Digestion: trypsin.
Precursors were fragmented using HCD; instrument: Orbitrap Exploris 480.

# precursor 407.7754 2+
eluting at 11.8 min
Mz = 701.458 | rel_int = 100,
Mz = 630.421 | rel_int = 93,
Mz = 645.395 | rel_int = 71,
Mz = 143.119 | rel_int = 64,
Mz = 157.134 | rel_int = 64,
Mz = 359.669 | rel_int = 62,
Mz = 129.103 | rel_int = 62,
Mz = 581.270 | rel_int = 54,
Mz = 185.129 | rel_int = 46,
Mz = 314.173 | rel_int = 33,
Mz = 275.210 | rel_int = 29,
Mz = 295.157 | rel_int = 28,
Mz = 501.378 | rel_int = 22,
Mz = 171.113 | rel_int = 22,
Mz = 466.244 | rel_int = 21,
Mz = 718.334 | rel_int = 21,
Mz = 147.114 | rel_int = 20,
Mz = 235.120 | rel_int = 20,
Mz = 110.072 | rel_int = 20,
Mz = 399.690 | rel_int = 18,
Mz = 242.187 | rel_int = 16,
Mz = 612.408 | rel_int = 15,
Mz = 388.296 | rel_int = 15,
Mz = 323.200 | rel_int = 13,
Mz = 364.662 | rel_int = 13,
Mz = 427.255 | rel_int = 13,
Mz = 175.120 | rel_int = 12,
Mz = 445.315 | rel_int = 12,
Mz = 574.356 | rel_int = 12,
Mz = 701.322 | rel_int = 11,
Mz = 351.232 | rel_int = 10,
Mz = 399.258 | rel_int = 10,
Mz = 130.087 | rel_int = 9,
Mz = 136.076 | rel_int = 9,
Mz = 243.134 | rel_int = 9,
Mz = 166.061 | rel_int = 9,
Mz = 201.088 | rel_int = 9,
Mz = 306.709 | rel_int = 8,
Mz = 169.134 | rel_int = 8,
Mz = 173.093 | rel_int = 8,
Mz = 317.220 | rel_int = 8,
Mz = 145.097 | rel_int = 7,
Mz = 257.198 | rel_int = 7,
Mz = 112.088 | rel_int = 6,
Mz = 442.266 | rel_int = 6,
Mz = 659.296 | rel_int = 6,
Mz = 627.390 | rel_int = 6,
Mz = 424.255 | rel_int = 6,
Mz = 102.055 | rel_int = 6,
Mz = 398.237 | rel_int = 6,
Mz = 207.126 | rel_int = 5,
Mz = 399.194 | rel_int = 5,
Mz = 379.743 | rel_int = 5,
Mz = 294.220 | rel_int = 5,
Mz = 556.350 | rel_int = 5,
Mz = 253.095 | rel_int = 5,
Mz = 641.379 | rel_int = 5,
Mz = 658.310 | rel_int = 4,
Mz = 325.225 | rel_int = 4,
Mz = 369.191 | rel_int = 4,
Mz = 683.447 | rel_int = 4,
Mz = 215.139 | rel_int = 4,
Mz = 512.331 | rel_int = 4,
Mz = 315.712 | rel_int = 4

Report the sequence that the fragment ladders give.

Precursor neutral mass is 813.536 Da (m/z 407.7754, charge state 2+).

y fragments, read from the C-terminus, starting with one water and one proton (19.018):
y1 147.114: +128.096 = K
y2 275.210: +128.096 = K
y3 388.296: +113.086 = L/I
y4 501.378: +113.082 = L/I
y5 630.421: +129.043 = E
y6 701.458: +71.037 = A
Between the last y ion and the whole peptide (MH+): 113.09 = L/I

b series, N-terminal end first, starting from the mass of a proton (1.007):
b2 185.129: +184.122 = a gap that fits A + L/I (order open)
b3 314.173: +129.044 = E
b4 427.255: +113.082 = L/I
Step from the last b ion to MH+ less water: 369.28 = an open gap

The peptide that matches is LAEIIKK, with a calculated mass of 813.532 Da. Telling L from I takes more than these masses.

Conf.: confident
Ions assigned: {"E immonium": 102.06, "y1-H2O": 129.10, "y1-NH3": 130.09, "y1": 147.11, "a2": 157.13, "AE-CO internal": 173.09, "b2": 185.13, "AE internal": 201.09, "EI-CO internal": 215.14, "IK internal": 242.19, "EI internal": 243.13, "y2-H2O": 257.20, "y2": 275.21, "y5-H2O++": 306.71, "b3": 314.17, "y5++": 315.71, "y6++": 351.23, "y3": 388.30, "p-NH3++": 399.26, "b4": 427.26, "y4": 501.38, "y5-H2O": 612.41, "y5": 630.42, "y6-H2O": 683.45, "y6": 701.46}